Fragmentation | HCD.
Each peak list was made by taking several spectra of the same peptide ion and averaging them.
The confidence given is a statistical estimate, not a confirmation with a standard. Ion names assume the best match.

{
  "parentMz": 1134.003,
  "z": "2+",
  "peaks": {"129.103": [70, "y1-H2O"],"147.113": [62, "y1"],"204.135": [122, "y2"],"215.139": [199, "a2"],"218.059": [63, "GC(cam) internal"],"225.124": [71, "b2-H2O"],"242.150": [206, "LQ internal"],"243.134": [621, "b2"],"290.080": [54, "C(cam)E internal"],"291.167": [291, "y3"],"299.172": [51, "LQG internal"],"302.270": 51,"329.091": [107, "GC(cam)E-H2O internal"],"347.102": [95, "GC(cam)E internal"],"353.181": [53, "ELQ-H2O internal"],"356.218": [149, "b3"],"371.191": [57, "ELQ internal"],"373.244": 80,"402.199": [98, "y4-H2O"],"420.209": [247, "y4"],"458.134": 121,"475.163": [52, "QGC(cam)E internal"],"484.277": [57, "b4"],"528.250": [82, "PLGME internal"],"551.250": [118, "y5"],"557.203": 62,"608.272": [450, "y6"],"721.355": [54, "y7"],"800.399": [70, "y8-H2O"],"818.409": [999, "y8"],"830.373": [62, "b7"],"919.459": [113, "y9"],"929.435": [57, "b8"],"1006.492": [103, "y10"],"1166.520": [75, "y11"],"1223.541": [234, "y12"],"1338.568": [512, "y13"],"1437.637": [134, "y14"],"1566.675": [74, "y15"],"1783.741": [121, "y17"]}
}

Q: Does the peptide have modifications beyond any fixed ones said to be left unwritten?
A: Yes. The peptide carries the following: carbamidomethylation on C6, deamidation on N9 and carbamidomethylation on C11.

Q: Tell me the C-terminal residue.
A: Lysine [K].

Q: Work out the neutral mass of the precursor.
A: Mass (neutral) 2265.991 Da, computed as (m/z − 1.00728) × 2.

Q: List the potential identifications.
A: LELQGC(cam)EVN(deam)GC(cam)STPLGMESGK
How sure: 99%

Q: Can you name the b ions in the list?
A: b2, b3, b4, b7 and b8.